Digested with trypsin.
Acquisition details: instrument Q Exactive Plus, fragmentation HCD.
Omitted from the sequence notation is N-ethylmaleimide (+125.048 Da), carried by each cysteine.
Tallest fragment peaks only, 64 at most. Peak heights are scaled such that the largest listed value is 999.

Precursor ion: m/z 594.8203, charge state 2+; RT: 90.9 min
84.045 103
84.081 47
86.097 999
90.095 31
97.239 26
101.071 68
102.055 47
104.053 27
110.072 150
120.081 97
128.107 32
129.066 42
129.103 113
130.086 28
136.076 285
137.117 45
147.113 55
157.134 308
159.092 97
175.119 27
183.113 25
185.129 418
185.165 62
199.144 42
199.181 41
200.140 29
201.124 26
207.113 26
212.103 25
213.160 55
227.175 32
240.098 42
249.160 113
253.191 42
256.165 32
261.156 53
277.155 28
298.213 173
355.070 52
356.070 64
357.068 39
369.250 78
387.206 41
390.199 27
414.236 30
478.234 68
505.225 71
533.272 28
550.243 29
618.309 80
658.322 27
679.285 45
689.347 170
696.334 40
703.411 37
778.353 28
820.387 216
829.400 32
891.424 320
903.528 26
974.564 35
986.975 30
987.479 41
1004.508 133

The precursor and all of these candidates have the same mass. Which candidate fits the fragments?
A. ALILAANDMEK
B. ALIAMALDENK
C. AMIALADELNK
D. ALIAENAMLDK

The answer is ALIAMALDENK, option B. b and y ions with a match: 6 for A, 12 for B, 5 for C and 7 for D.

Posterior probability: 99%
Peak assignments: immonium E-H2O (84.045), immonium K-NH3 (84.081), immonium L/I (86.097), immonium E (102.055), immonium M (104.053), y(1)-H2O+ (129.103), y(1)-NH3+ (130.086), y(1)+ (147.113), a(2)+ (157.134), b(2)+ (185.129), internal LI-CO (199.181), internal LI (227.175), y(2)+ (261.156), b(3)+ (298.213), b(4)+ (369.250), internal IAMA (387.206), y(3)+ (390.199), y(4)+ (505.225), y(5)+ (618.309), y(6)+ (689.347), y(7)+ (820.387), y(8)+ (891.424), y(9)-NH3+ (987.479), y(9)+ (1004.508)